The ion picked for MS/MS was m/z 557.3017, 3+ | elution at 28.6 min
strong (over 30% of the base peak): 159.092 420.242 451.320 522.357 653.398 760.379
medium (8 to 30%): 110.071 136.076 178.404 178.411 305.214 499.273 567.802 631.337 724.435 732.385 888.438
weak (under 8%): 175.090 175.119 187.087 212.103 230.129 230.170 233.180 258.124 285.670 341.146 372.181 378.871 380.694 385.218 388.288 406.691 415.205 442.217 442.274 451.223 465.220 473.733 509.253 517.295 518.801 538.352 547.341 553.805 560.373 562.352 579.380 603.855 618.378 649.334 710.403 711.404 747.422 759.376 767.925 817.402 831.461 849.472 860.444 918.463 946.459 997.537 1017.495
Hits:
  [+304.2071]-DPNEWAMAK[+304.2071], probability 99%
Modifications: a TMTpro tag on the N-terminus and a TMTpro tag on K9; Theoretical neutral mass: 1668.8791 Da; Precursor mass error: +2.5 ppm; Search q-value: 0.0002; Protein: Protein prune homolog 2 (PRUNE2, Q8WUY3); Location: 830-838; Order not shown by the fragments: none
Labelled peaks:
159.092,imm W
212.103,int. PN
230.129,int. WA-CO
258.124,int. WA
305.214,whole tag
341.146,int. PNE
420.242,b1
451.320,y1
517.295,b2
522.357,y2
631.337,b3
653.398,y3
724.435,y4
732.385,a4
760.379,b4
918.463,a5
946.459,b5
1017.495,b6

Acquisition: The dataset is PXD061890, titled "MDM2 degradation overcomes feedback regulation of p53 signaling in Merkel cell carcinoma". The sample is from Homo sapiens. Proteolysis was carried out with trypsin. How were the spectra acquired? On Orbitrap Fusion Lumos, using HCD.